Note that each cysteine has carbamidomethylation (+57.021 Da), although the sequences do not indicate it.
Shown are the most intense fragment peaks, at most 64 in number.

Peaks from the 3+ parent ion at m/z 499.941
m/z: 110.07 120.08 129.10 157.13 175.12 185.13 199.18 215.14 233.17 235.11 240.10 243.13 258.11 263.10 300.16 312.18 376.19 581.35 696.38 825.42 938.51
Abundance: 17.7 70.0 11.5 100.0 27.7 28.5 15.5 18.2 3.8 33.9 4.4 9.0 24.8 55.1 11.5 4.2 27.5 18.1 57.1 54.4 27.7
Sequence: ALDFLLEN(deam)GLVHR
Assignment confidence: confident, 99%
PTMs: deamidation on N8; Intensity explained: 90%; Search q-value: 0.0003; From protein: Ferric uptake regulation protein (fur, Q88RL0); Position in protein: 78-90; Protein's organism: Pseudomonas putida
Ions assigned: 110.07 = immonium H | 120.08 = immonium F | 157.13 = a2 | 175.12 = y1 | 185.13 = b2 | 215.14 = internal LE-CO | 235.11 = internal DF-CO | 243.13 = internal LE | 263.10 = internal DF | 300.16 = b3 | 312.18 = y2 | 376.19 = internal LDF | 581.35 = y5 | 696.38 = y6 | 825.42 = y7 | 938.51 = y8

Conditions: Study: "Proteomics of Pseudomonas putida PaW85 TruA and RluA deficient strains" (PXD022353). Origin (species): Pseudomonas putida KT2440. Cells grown in M9 glucose + casamino acids to mid-log (OD580 ~1.0); whole-cell proteome trypsin digested; label-free LC-MS/MS on Agilent 1200 nanoLC with LTQ Orbitrap XL; MaxQuant/Perseus quantification. Experimental condition: strain: PaW85 (KT2440 isogenic); material: whole cells; genotype: wild type; medium: M9 glucose + casamino acids; time: mid-log phase. Proteolysis: trypsin. Data acquired on LTQ Orbitrap XL.